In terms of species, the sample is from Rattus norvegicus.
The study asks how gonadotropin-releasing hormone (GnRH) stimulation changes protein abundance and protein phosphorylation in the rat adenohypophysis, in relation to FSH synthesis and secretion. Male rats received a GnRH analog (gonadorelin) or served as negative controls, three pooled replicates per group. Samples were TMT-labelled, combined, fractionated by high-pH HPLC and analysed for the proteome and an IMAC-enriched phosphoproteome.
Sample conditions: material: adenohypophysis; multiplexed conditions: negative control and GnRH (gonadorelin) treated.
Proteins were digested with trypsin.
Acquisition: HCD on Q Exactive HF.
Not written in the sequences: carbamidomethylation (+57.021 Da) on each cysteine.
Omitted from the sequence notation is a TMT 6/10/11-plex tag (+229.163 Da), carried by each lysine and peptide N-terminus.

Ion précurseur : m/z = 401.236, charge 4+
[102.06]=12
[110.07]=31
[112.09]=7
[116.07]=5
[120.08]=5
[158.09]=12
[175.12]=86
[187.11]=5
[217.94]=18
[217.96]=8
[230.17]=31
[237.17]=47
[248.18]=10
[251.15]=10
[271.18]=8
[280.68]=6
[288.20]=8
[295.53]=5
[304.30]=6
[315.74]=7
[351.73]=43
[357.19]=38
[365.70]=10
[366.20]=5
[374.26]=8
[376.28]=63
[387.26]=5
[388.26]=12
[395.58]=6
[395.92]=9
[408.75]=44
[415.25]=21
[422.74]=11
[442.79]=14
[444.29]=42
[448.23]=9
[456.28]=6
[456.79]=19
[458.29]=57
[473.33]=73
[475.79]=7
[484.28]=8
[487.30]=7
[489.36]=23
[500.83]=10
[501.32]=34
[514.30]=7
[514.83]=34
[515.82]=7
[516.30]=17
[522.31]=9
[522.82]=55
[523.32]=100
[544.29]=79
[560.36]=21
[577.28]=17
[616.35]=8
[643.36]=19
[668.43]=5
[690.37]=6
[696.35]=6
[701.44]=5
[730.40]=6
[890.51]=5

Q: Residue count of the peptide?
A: Residues: 9.

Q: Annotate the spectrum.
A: 102.06 E immonium | 110.07 H immonium | 112.09 R-NH3 immonium | 158.09 y_1-NH3 | 175.12 y_1 | 230.17 whole tag | 271.18 y_2-NH3 | 288.20 y_2 | 388.26 b_3 2+ | 448.23 y_3 | 456.79 b_4 2+ | 577.28 y_4 | 690.37 y_5

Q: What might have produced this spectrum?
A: {"KTSHLECIR": "confident"}

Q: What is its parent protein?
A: Inhibitor of carbonic anhydrase (Inhca, A0ABK0LXQ3), residues 169 to 177; number of other genes with the same peptide: 1.

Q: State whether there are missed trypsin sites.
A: Number missed: 1, directly after K1.

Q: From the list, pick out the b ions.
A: b3 and b4.